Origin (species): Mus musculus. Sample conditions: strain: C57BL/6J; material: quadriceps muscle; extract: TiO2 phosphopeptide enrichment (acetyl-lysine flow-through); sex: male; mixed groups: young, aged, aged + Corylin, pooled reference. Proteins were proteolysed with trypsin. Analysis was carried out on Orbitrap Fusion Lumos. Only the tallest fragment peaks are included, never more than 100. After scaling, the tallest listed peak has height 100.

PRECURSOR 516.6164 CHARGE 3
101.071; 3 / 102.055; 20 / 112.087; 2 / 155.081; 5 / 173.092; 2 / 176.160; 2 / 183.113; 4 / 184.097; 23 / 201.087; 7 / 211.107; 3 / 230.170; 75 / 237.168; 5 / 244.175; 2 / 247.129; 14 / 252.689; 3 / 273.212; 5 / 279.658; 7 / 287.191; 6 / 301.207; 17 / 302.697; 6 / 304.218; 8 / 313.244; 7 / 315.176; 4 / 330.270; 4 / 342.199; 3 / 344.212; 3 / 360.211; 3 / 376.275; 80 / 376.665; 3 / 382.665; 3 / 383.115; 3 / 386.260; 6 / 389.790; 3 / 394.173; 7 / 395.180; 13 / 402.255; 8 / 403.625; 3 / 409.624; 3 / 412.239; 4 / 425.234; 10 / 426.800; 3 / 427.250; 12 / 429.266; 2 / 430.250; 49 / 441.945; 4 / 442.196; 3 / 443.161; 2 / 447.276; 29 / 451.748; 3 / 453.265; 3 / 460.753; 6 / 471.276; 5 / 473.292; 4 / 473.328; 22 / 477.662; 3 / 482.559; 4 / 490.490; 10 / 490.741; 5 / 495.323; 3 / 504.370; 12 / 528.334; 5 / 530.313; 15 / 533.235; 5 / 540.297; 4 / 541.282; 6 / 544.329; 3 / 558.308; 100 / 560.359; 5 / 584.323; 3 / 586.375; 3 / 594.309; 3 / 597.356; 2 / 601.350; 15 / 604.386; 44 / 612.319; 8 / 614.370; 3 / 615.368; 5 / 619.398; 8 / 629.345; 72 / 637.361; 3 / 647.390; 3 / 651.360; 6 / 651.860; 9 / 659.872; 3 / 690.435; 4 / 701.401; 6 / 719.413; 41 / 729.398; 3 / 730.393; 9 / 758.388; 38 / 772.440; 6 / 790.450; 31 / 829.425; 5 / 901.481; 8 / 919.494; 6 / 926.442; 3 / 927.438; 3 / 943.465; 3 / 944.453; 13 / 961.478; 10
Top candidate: [+229.1629]-AEQAEADK[+100.0160]K[+229.1629] 90%
Elemental formula: C60[13C]8H112N14[15N]2O24 | Calculated mass: 1546.8244 Da | Share of listed intensity explained: 65% | Observed mass: 1546.827 Da | Residues whose order the peaks leave open: none
Assigned peaks: {"y1": 376.28, "y2": 604.39, "y2^2+": 302.70, "y3": 719.41, "y3^2+": 360.21, "y4": 790.45, "y5": 919.49, "b1": 301.21, "b2": 430.25, "b3": 558.31, "b4": 629.35, "b5": 758.39, "b6": 829.43, "b7": 944.45, "y2-18": 586.38, "y3-18": 701.40, "y4-18": 772.44, "y5-18": 901.48, "b2-18": 412.24, "b3-18": 540.30, "b3-17": 541.28, "b4-17": 612.32, "b7-18": 926.44, "a1": 273.21, "a2": 402.26, "a3": 530.31, "a4": 601.35, "a5": 730.39, "int. AE-28": 173.09, "int. AE": 201.09, "imm Q": 101.07, "imm E": 102.06, "whole tag": 230.17, "b7-18 isotope": 927.44}